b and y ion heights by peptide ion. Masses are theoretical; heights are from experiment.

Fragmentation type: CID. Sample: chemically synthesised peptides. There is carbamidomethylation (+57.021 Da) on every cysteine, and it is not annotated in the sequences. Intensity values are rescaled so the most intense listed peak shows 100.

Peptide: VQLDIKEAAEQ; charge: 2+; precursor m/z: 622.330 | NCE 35
	228.134,18 <b2>
	276.119,14 <y2>
	341.218,18 <b3>
	347.156,36 <y3>
	418.193,6 <y4>
	456.245,18 <b4>
	484.774,3 <b9(2+)>
	508.767,61 <y9(2+)>
	547.236,21 <y5>
	549.295,58 <b10(2+)>
	569.329,56 <b5>
	572.796,4 <y10(2+)>
	675.331,52 <y6>
	697.424,11 <b6>
	788.415,31 <y7>
	826.467,12 <b7>
	897.504,100 <b8>
	903.442,75 <y8>
	968.541,72 <b9>
	1016.526,33 <y9>
	1097.584,95 <b10>

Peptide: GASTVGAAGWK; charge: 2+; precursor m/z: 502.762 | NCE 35
	147.113,1 <y1>
	216.098,2 <b3>
	317.146,2 <b4>
	333.192,5 <y2>
	390.214,12 <y3>
	416.214,35 <b5>
	438.732,30 <y9(2+)>
	461.251,11 <y4>
	473.235,4 <b6>
	474.251,2 <y10(2+)>
	532.288,10 <y5>
	544.273,4 <b7>
	589.309,100 <y6>
	615.310,6 <b8>
	672.331,2 <b9>
	688.378,22 <y7>
	789.425,9 <y8>
	858.410,11 <b10>
	876.457,9 <y9>

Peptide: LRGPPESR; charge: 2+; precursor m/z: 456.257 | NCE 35
	175.119,10 <y1>
	212.637,1 <b4(2+)>
	244.627,3 <y4(2+)>
	262.151,91 <y2>
	270.192,11 <b2>
	293.153,1 <y5(2+)>
	327.214,2 <b3>
	391.194,2 <y3>
	399.714,8 <y7(2+)>
	424.267,4 <b4>
	488.246,2 <y4>
	521.319,3 <b5>
	585.299,8 <y5>
	642.321,40 <y6>
	650.362,100 <b6>
	737.394,12 <b7>
	798.422,1 <y7>

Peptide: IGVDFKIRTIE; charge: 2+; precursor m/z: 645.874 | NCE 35
	261.145,9 <y2>
	270.181,8 <b3>
	316.192,3 <y5(2+)>
	362.192,14 <y3>
	380.240,8 <y6(2+)>
	385.208,36 <b4>
	387.231,3 <b7(2+)>
	453.774,38 <y7(2+)>
	465.282,15 <b8(2+)>
	511.287,48 <y8(2+)>
	515.806,50 <b9(2+)>
	518.293,68 <y4>
	532.277,21 <b5>
	560.822,53 <y9(2+)>
	572.348,100 <b10(2+)>
	589.332,97 <y10(2+)>
	631.377,94 <y5>
	660.372,14 <b6>
	759.472,80 <y6>
	773.456,27 <b7>
	906.541,80 <y7>
	929.557,28 <b8>
	1021.568,35 <y8>
	1030.604,23 <b9>
	1120.636,3 <y9>
	1143.688,9 <b10>
	1177.658,4 <y10>

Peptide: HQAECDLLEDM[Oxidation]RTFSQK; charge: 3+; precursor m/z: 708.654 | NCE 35
	266.125,13 <b2>
	337.162,2 <b3>
	362.203,4 <y3>
	457.232,38 <y7(2+)>
	466.204,4 <b4>
	514.745,11 <y8(2+)>
	548.740,2 <b9(2+)>
	579.266,4 <y9(2+)>
	610.320,2 <y5>
	626.235,2 <b5>
	635.808,5 <y10(2+)>
	692.350,35 <y11(2+)>
	741.262,16 <b6>
	757.822,4 <b12(2+)>
	808.346,4 <b13(2+)>
	829.879,4 <y13(2+)>
	854.346,9 <b7>
	894.401,9 <y14(2+)>
	913.456,5 <y7>
	925.396,5 <b15(2+)>
	929.919,100 <y15(2+)>
	967.430,7 <b8>
	989.425,7 <b16(2+)>
	993.948,42 <y16(2+)>
	1028.483,4 <y8>
	1096.473,4 <b9>
	1157.526,4 <y9>
	1211.500,16 <b10>
	1270.610,4 <y10>